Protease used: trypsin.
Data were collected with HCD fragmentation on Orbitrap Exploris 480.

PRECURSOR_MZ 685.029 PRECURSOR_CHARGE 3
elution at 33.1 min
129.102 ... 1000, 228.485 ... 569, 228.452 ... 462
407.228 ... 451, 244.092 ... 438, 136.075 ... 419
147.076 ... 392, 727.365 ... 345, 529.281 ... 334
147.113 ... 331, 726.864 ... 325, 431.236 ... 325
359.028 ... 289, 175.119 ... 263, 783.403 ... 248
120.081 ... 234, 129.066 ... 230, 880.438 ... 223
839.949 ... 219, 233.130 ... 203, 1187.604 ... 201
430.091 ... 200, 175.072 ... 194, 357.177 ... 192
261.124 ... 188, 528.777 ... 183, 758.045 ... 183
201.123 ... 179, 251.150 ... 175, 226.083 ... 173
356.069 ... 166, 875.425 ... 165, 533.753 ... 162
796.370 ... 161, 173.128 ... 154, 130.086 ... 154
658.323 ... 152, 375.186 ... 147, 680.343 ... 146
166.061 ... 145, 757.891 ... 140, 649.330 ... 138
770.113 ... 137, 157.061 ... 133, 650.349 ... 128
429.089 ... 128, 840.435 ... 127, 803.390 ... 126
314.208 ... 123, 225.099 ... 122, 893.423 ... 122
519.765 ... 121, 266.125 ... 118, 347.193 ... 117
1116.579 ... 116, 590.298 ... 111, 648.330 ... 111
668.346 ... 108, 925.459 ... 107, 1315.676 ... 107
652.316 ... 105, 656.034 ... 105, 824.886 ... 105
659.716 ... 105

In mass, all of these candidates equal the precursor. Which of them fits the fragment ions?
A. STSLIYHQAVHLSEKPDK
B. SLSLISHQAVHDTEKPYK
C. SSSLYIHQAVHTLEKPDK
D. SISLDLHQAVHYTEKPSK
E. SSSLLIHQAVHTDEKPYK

E. For the b and y ions, the match counts are 1 for A, 9 for B, 4 for C, 2 for D and 12 for E.

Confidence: secure
Assigned peaks: y1 147.113, y3 407.228, y7 880.438, y9 1116.579, y10 1187.604, y11 1315.676, y11^2+ 658.323, y12^2+ 726.864, y13^2+ 783.403, y14^2+ 839.949, b2 175.072, b4 375.186, y1-18 129.102, y1-17 130.086, y11-18^2+ 649.330, b2-18 157.061, b3-18 244.092, b4-18 357.177, a2 147.076, a4 347.193, int. SLL 314.208, Y immonium 136.075, y12^2+ iso1 727.365